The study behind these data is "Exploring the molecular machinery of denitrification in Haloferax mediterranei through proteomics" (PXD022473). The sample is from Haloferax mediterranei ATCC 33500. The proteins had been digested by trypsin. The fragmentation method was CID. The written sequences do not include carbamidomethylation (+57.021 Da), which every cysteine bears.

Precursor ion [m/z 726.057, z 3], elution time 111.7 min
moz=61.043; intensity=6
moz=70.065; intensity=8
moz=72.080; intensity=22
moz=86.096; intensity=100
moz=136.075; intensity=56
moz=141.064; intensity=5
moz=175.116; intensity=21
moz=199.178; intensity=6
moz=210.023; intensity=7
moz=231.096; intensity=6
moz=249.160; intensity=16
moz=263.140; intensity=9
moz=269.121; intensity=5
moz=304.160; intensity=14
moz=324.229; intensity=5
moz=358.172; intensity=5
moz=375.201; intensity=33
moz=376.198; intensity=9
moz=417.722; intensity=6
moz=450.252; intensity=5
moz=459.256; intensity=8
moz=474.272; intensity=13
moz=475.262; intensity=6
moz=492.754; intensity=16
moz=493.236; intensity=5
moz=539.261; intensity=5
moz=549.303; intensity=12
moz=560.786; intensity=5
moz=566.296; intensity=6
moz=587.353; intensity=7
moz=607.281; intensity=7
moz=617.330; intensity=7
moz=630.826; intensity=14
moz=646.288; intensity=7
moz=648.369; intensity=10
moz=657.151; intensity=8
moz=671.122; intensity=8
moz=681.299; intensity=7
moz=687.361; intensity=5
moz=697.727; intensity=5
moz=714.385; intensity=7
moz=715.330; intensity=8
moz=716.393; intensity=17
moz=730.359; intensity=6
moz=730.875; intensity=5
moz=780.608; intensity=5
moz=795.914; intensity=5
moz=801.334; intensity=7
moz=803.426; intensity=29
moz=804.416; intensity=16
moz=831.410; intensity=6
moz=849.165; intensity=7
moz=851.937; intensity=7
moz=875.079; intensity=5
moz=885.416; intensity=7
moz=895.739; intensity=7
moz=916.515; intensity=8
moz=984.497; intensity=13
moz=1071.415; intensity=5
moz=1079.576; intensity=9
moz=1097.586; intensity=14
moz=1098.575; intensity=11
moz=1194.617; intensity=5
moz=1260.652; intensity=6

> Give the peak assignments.
ion	m/z
L/I immonium	86.096
Y immonium	136.075
y3	375.201
y7	803.426
V immonium	72.080
y1	175.116
y6	716.393
b8 2+	492.754
b9	1097.586
y2	304.160
b10 2+	630.826
y4	474.272
b8	984.497
b9 2+	549.303
y9	1079.576
y8	916.515
y5	587.353
b7	885.416
b14 2+	851.937
b10	1260.652
y3-NH3	358.172
b11 2+	687.361
b12 2+	730.875
y8-NH3 2+	450.252

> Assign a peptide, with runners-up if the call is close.
  LRELEEDVLYLSELVAER, probability 99%

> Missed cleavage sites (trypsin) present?
1 (after R2).

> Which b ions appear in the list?
b7, b8, b9, b10, b11, b12 and b14.

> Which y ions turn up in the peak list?
y1, y2, y3, y4, y5, y6, y7, y8 and y9.

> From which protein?
Phosphate-specific transport system accessory protein PhoU (phoU2, I3R763), residues 10 to 27.